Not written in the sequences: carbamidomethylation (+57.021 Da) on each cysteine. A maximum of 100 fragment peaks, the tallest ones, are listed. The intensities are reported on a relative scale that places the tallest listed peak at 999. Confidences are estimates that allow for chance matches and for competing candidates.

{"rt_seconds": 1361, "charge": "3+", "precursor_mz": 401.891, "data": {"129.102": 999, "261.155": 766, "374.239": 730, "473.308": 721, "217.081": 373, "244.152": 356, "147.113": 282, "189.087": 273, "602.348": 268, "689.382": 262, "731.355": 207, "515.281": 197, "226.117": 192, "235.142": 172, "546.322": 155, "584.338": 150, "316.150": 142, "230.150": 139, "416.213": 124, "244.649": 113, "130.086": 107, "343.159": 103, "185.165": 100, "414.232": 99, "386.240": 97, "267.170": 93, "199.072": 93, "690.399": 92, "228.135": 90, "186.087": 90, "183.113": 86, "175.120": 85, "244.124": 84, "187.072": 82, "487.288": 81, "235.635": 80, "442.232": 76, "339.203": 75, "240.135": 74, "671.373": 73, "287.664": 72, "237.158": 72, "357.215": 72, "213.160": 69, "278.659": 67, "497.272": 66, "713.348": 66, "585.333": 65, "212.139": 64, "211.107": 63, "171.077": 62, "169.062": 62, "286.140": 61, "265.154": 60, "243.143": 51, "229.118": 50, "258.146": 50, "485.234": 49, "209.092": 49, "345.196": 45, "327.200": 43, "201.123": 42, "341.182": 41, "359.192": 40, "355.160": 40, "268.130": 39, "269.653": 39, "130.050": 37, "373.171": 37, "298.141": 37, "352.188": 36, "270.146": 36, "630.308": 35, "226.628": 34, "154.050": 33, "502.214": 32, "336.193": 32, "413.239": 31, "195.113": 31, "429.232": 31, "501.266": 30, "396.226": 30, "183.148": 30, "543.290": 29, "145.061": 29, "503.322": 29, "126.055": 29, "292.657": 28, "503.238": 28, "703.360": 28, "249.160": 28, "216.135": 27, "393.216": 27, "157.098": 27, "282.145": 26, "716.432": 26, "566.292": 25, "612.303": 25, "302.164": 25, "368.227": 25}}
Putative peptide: TKEGVSEVLNK
Confidence in the match: 0.99
Modified residues: none; Molecular formula: C51H90N14O19; Calculated mass: 1202.6507 Da; Share of listed intensity explained: 70%; Bonds covered: 9 of 10; Observed mass: 1202.651 Da
Annotation:
mz,ion
129.102,y1-18
261.155,y2
374.239,y3
473.308,y4
217.081,int SE
147.113,y1
189.087,int SE-28
602.348,y5
689.382,y6
731.355,b7
515.281,b5
584.338,y5-18
316.150,int VSE
230.150,b2
416.213,b4
130.086,y1-17
185.165,int VL-28
414.232,y8-18^2+
199.072,int SE-18
228.135,int LN
187.072,int EG
487.288,a5
671.373,y6-18
237.158,y4^2+
357.215,y3-17
213.160,int VL
497.272,b5-18
713.348,b7-18
212.139,b2-18
211.107,int EV-18
169.062,int EG-18
286.140,int EGV
243.143,y2-18
229.118,int EV
258.146,b5^2+
345.196,y6^2+
327.200,int VLN
201.123,int EV-28
341.182,b3-18
359.192,b3
268.130,int EGV-18
373.171,int EGVS
298.141,int VSE-18
336.193,y6-18^2+
429.232,int SEVL
543.290,y10-17^2+
292.657,b6-18^2+
703.360,a7
157.098,int GV

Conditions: The biological material was derived from Dicentrarchus labrax. Conditions of this sample: material: blood serum. Peptides were generated by digestion with trypsin. Instrument = Orbitrap Exploris 480.